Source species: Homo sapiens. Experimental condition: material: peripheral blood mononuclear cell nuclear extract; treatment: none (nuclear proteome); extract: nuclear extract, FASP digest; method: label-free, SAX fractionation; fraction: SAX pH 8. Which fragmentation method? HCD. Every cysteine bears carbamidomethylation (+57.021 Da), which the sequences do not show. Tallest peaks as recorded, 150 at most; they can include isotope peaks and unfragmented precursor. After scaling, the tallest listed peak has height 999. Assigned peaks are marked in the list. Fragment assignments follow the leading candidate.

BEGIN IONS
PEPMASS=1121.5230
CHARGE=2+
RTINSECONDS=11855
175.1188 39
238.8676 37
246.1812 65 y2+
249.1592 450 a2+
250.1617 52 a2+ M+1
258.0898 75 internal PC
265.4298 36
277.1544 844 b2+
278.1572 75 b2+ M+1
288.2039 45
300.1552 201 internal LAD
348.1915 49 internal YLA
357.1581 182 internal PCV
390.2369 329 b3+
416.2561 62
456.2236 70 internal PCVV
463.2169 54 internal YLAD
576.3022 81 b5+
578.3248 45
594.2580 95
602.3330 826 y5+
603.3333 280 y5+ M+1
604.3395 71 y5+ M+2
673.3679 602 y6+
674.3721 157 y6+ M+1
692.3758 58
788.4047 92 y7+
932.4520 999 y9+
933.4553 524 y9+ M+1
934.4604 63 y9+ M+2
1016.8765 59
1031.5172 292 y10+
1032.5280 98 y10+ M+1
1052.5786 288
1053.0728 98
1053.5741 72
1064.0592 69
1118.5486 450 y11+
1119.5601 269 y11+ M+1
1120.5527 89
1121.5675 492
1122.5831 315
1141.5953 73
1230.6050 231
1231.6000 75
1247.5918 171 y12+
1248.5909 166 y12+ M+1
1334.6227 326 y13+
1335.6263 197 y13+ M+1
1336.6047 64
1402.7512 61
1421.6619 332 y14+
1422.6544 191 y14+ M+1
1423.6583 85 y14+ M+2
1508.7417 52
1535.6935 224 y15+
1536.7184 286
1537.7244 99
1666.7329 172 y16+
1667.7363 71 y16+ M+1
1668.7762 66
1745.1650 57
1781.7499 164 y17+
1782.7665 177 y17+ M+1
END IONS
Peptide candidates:
1) IYLADMNSSESVGSDAPCVVK [secure]
Modifications: only the fixed ones
Molecular formula: C94H152N24O35S2
Theoretical neutral mass: 2241.0293 Da
Share of listed intensity explained: 76%